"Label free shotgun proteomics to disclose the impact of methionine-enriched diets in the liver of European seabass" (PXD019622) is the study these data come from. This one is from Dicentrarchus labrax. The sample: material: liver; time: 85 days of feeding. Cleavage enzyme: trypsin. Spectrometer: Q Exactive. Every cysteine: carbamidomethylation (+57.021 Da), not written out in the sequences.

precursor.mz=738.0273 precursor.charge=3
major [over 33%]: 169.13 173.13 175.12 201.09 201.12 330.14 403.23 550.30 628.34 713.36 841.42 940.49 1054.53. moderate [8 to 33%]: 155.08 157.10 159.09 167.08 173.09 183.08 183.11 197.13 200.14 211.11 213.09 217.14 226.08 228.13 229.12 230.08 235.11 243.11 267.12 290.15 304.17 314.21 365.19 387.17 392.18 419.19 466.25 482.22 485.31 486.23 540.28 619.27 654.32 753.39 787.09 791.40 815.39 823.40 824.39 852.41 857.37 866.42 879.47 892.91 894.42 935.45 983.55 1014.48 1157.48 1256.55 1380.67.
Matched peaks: y1 +R at 175.12, y2 +D at 290.15, y3 +L at 403.23, y4 +F at 550.30, y5 +Y at 713.36, y6 +Q at 841.42, y7 +V at 940.49, y8 +N at 1054.53, b2 +EA at 201.09, b6 at 619.27, b8 +PV at 815.39, y6-H2O at 823.40, y6-NH3 at 824.39, b2-H2O at 183.08, b3-H2O at 330.14, b4-H2O at 387.17, b5-H2O at 486.23, a2 at 173.09, int. GV at 157.10, int. PV-CO at 169.13, int. VT-CO at 173.13, int. VT-H2O at 183.11, int. PV at 197.13, int. VQ-CO at 200.14, int. VT at 201.12, int. DP at 213.09, int. VQ at 228.13, int. LD at 229.12, int. NQ at 243.11, int. FGV at 304.17, int. FGVD at 419.19, int. PVTNQ at 540.28, int. PVTNQN at 654.32
Sequence: EAFGVDPVTNQNVQYFLDR (prob. 0.99)
Mods: none; Formula: C99H146N26O32; Bond coverage: 11 of 18; Neutral mass: 2211.060 Da; Residues whose order the peaks leave open: E1-A2, F3-D6, P7-V8, T9-Q11